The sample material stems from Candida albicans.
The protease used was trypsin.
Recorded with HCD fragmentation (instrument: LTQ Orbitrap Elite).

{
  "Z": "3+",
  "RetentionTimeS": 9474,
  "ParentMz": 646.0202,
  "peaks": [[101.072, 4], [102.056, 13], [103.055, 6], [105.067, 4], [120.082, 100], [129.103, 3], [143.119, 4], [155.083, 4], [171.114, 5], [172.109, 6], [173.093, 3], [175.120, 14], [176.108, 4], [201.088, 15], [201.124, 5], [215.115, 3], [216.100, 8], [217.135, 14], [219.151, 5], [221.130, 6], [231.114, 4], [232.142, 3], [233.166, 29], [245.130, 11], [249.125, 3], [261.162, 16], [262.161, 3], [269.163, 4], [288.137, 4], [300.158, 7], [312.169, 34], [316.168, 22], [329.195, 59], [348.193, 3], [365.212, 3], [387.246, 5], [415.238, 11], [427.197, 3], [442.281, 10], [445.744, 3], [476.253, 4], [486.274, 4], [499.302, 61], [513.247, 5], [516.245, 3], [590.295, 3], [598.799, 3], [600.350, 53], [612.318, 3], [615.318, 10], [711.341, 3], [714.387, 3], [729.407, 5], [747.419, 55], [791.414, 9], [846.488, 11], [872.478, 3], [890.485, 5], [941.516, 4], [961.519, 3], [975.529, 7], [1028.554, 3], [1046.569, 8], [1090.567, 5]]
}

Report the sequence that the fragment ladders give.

Precursor m/z = 646.0202, charge = 3+, neutral mass = 1935.039 Da.

y ions: C-terminus first, starting mass water plus a proton (19.018):
y1 175.120: +156.102 = R
y2 232.142: +57.022 = G
y3 329.195: +97.053 = P
y4 442.281: +113.086 = L/I
y5 499.302: +57.021 = G
y6 600.350: +101.048 = T
y7 747.419: +147.069 = F
y8 846.488: +99.069 = V
y9 975.529: +129.041 = E
y10 1046.569: +71.040 = A
Going from the last y ion to the whole peptide (MH+): 889.48 = residues left unassigned

Beginning at a proton (1.007), read the b ions from the N-terminus:
b2 261.162: +260.155 = possibly F + L/I
b3 348.193: +87.031 = S
b4 476.253: +128.060 = Q
b? 791.414: +315.161 = residues left unassigned
b? 890.485: +99.071 = V
b? 961.519: +71.034 = A
b? 1090.567: +129.048 = E

Reading, N- to C-terminus: [260.155 Da]SQ[315.161 Da]VAEVFTGLPGR (unresolved stretches are given as masses). L is written for L/I.

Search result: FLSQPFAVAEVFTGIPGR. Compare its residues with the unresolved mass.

Gap 260.155 -> FL (260.152)
Gap 315.161 -> PFA (315.158)
Whole peptide: calculated 1935.025 Da, measured 1935.039.

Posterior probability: 0.99
Peak labels: 101.07 = imm(Q), 102.06 = imm(E), 120.08 = imm(F), 143.12 = int AV-CO, 155.08 = int PG, 171.11 = int AV, 173.09 = int AE-CO, 175.12 = y1, 201.09 = int AE, 201.12 = int LS, 215.12 = y2-NH3, 216.10 = int SQ, 217.14 = int PF-CO, 221.13 = int FT-CO, 231.11 = int FT-H2O, 232.14 = y2, 233.17 = a2, 245.13 = int PF, 249.13 = int FT, 261.16 = b2, 300.16 = int VAE, 312.17 = y3-NH3, 316.17 = int PFA, 329.20 = y3, 348.19 = b3, 365.21 = y7-H2O++, 415.24 = y8-NH3++, 442.28 = y4, 476.25 = b4, 486.27 = int PFAVA, 499.30 = y5, 600.35 = y6, 615.32 = int PFAVAE, 729.41 = y7-H2O, 747.42 = y7, 791.41 = b7, 846.49 = y8, 872.48 = b8-H2O, 890.49 = b8, 961.52 = b9, 975.53 = y9, 1028.55 = y10-H2O, 1046.57 = y10, 1090.57 = b10